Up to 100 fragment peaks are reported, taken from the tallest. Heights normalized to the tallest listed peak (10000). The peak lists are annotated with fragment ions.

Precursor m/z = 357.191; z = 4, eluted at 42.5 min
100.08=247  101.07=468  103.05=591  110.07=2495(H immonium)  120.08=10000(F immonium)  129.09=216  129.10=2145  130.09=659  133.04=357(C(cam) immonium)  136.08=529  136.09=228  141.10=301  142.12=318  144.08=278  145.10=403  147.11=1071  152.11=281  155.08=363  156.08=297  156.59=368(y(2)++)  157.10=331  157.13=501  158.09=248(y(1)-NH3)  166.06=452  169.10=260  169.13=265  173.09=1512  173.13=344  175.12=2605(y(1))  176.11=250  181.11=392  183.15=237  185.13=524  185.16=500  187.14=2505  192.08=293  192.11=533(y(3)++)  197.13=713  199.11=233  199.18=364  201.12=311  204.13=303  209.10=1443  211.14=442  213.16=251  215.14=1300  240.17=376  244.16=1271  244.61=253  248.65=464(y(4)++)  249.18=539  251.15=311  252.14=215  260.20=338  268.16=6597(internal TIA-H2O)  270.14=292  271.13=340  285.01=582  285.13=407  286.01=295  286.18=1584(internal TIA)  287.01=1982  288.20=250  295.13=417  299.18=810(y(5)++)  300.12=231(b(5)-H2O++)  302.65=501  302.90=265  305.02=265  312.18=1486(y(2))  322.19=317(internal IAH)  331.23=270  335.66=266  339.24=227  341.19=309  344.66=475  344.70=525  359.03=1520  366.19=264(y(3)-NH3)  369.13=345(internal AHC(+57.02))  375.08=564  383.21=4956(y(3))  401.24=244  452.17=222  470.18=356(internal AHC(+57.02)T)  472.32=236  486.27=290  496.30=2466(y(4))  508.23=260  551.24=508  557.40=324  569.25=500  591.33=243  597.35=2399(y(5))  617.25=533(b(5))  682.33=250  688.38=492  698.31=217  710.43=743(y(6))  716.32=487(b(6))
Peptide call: FAHC(+57.02)TVLTIAHR, almost certain
Modified residues: carbamidomethylation on C4; Elemental formula: C63H100N20O16S; Backbone bonds with an ion: 7 of 11; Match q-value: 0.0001; Residues whose order the peaks leave open: F1-T5

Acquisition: Biological source: Homo sapiens. The sample: material: cells; treatment: bait: FLAG-S-USP46; extract: tandem affinity purification (anti-FLAG then S-protein). Digestion was done with trypsin. The measurements used Q Exactive as the mass spectrometer and HCD for fragmentation.